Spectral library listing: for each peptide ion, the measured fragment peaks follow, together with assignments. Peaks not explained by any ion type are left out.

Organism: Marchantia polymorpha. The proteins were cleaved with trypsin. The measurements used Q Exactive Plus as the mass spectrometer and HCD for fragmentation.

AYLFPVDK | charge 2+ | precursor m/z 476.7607
120.080(16.8%) = Imm-F
129.102(6.5%) = y1-H2O
130.086(3.4%) = y1-NH3
136.075(79.8%) = Imm-Y
147.112(8.0%) = y1
169.133(6.0%) = int. PV-CO
197.128(7.1%) = int. PV
207.112(100.0%) = a2
217.131(1.8%) = int. FP-CO
233.164(10.3%) = int. LF-CO
235.107(44.3%) = b2
244.128(2.5%) = y2-H2O
245.129(4.0%) = int. FP
249.159(7.5%) = int. YL-CO
261.159(6.8%) = int. LF
262.138(23.2%) = y2
277.153(3.3%) = int. YL
303.168(1.9%) = y5^2
312.154(14.7%) = int. PVD
344.196(2.2%) = int. FPV
348.190(7.3%) = b3
358.211(2.8%) = int. LFP
361.207(4.6%) = y3
440.248(5.2%) = y4-H2O
458.259(85.3%) = y4
587.317(5.6%) = y5-H2O
605.327(37.3%) = y5
718.410(36.0%) = y6
881.477(4.2%) = y7
Confidence: confident

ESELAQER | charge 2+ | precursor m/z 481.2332
101.071(7.2%) = Imm-Q
102.055(44.2%) = a1
158.092(3.4%) = y1-NH3
175.119(31.1%) = y1
189.087(13.8%) = a2
199.071(25.1%) = b2-H2O
217.082(10.7%) = b2
287.134(3.1%) = y2-NH3
304.162(17.2%) = y2
328.114(19.9%) = b3-H2O
346.126(5.3%) = b3
415.195(6.9%) = y3-NH3
432.220(39.6%) = y3
441.200(7.5%) = b4-H2O
486.231(7.3%) = y4-NH3
503.257(100.0%) = y4
616.342(45.6%) = y5
727.372(7.9%) = y6-H2O
745.383(20.6%) = y6
832.416(8.1%) = y7
Confidence: confident